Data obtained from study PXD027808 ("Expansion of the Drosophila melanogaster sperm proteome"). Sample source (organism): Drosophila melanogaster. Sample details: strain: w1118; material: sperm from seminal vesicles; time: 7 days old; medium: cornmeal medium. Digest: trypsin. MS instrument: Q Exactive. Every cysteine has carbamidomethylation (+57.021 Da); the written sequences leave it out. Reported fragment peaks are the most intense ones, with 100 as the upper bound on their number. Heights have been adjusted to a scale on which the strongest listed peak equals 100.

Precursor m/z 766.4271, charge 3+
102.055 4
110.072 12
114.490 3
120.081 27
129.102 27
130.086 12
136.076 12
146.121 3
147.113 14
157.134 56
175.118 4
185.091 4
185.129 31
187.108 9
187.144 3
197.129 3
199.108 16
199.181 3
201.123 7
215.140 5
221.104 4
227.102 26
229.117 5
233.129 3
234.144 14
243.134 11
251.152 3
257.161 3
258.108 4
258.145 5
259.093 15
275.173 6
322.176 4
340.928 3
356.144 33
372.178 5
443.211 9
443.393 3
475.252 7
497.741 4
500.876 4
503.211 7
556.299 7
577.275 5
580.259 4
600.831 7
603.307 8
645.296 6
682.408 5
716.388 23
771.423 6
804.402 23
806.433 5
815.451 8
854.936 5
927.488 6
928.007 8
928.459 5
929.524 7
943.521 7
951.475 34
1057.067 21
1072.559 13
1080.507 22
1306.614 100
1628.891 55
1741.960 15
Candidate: AIEELISLLDKEQVLQAEQK
How sure: 99%
Modifications: none; Theoretical neutral mass: 2296.2526 Da; Mass error: +3.0 ppm; Bonds covered: 14 of 19; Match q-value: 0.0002; Source protein: Mitochondrial proton/calcium exchanger protein (Letm1, P91927); Protein positions: 813-832; Organism: Drosophila melanogaster; Measured neutral mass: 2296.259 Da; Residues whose order the peaks leave open: A1-I2, L8-D10, A17-E18
Peak annotations:
  102.055 imm E
  129.102 y1-H2O
  130.086 y1-NH3
  147.113 y1
  157.134 a2
  185.129 b2
  257.161 y2-H2O
  258.145 y2-NH3
  275.173 y2
  443.211 b4
  475.252 y4
  556.299 b5
  600.831 y10^2+
  603.307 y5
  716.388 y6
  771.423 y13^2+
  806.433 y14-NH3^2+
  815.451 y7
  943.521 y8
  1057.067 y18^2+
  1072.559 y9
  1628.891 y14
  1741.960 y15